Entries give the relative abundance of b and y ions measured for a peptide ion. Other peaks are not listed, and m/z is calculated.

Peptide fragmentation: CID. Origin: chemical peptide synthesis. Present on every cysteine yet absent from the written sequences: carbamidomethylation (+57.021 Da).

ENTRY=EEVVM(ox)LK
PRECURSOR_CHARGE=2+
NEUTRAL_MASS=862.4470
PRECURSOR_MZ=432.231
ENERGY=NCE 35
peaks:
147.11 9 <y1>
259.09 3 <b2>
260.20 28 <y2>
303.19 19 <y5²⁺>
358.16 3 <b3>
367.71 2 <y6²⁺>
407.23 100 <y3>
506.30 54 <y4>
604.26 3 <b5>
605.37 23 <y5>
717.35 3 <b6>
734.41 2 <y6>

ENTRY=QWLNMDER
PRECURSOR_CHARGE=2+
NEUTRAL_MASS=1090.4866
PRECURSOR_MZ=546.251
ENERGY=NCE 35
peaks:
175.12 8 <y1>
304.16 79 <y2>
315.15 12 <b2>
332.64 1 <y5²⁺>
389.18 27 <y6²⁺>
419.19 57 <y3>
428.23 7 <b3>
482.22 4 <y7²⁺>
550.23 6 <y4>
664.27 100 <y5>
673.31 2 <b5>
777.36 45 <y6>
788.34 24 <b6>
917.38 2 <b7>
963.44 1 <y7>

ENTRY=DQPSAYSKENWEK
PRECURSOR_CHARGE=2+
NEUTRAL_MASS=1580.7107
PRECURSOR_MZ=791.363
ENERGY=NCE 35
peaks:
244.09 1 <b2>
576.28 3 <y4>
577.78 1 <y9²⁺>
621.29 2 <y10²⁺>
662.28 3 <b6>
669.82 100 <y11²⁺>
705.32 4 <y5>
733.85 22 <y12²⁺>
833.42 3 <y6>
920.45 9 <y7>
1006.45 2 <b9>
1083.51 9 <y8>
1154.55 4 <y9>
1241.58 3 <y10>
1306.57 1 <b11>
1338.63 15 <y11>
1435.61 2 <b12>

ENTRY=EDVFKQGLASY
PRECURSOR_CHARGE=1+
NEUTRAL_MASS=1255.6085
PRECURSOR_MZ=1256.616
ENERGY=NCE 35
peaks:
491.21 9 <b4>
619.31 13 <b5>
638.31 17 <y6>
747.37 50 <b6>
766.41 44 <y7>
804.39 12 <b7>
913.48 31 <y8>
917.47 57 <b8>
988.51 94 <b9>
1012.55 100 <y9>
1075.54 80 <b10>
1127.57 12 <y10>